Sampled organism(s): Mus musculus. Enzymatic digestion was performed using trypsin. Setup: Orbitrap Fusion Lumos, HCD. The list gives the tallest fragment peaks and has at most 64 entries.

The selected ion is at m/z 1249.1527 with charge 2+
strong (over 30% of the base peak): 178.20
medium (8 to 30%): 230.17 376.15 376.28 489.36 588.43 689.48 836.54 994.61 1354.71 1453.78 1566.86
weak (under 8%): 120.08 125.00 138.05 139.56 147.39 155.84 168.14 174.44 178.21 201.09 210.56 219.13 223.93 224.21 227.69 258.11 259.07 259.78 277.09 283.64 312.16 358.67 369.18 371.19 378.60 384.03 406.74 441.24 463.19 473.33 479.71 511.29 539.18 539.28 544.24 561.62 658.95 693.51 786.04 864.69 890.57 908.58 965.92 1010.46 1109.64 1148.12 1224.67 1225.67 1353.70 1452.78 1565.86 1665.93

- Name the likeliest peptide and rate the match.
  AEGISVEM[Oxidation]VIVEDDSAFTVLK[TMT6plex]
Confidence: 99%

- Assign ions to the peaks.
  120.08 imm. F, 201.09 b2, 230.17 intact tag, 258.11 b3, 371.19 b4, 376.15 int(VEM[Oxidation]), 376.28 y1, 463.19 int(SVEM[Oxidation]), 489.36 y2, 539.28 b6-H2O, 588.43 y3, 689.48 y4, 836.54 y5, 994.61 y7, 1109.64 y8, 1224.67 y9, 1225.67 y9 13C, 1353.70 y10, 1354.71 y10 13C, 1452.78 y11, 1453.78 y11 13C, 1565.86 y12

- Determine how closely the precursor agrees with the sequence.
  By calculation the m/z is 1249.1509, which means an error of +1.5 ppm.

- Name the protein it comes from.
  Triokinase/FMN cyclase (Tkfc, Q8VC30), residues 127 to 147.

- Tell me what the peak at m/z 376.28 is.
  Ion y1 is the peak at m/z 376.28: the last residue (K), charge 1+.